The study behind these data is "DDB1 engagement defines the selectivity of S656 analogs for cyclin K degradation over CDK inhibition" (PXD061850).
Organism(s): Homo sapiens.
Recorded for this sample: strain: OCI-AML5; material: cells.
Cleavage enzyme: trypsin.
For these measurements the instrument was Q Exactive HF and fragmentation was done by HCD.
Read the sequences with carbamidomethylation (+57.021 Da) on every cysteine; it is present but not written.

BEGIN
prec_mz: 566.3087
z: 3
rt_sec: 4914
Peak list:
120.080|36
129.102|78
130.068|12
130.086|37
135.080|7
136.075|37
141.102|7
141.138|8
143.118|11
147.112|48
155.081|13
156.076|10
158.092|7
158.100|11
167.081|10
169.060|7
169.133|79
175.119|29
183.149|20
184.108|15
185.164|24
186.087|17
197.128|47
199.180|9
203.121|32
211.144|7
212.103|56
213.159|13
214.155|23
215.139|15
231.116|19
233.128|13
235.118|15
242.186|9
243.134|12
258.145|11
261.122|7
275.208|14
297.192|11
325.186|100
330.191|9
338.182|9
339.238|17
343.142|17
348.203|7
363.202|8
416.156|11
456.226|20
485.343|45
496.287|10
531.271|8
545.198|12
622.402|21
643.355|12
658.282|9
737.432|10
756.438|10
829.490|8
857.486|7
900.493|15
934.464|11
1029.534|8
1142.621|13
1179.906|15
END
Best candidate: [Delta:H(2)C(2)]-LGQMVLEYDHPLKK
Probability correct: 90%
Theoretical neutral mass: 1695.9018 Da | Precursor error: +1.4 ppm | Matched intensity: 66% | Cleavages seen: 11 of 13 | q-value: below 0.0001 | Protein: Nck-associated protein 1-like (NCKAP1L, P55160) | Residues: 176-189 | Order taken from the database: L1-G2, P11-L12
Fragment ions: y1-H2O = 129.10, y1-NH3 = 130.09, Imm-Y = 136.08, y1 = 147.11, GQ-CO internal = 158.09, a2 = 169.13, PL-CO internal = 183.15, VL-CO internal = 185.16, GQ internal = 186.09, b2 = 197.13, MV-CO internal = 203.12, PL internal = 211.14, VL internal = 213.16, LE-CO internal = 215.14, MV internal = 231.12, HP internal = 235.12, LK internal = 242.19, LE internal = 243.13, y2 = 275.21, a3 = 297.19, b3 = 325.19, PLK internal = 339.24, HPL internal = 348.20, YDH internal = 416.16, b4 = 456.23, y4 = 485.34, EYDH internal = 545.20, y5 = 622.40, y6 = 737.43, y7 = 900.49, y8 = 1029.53, y9 = 1142.62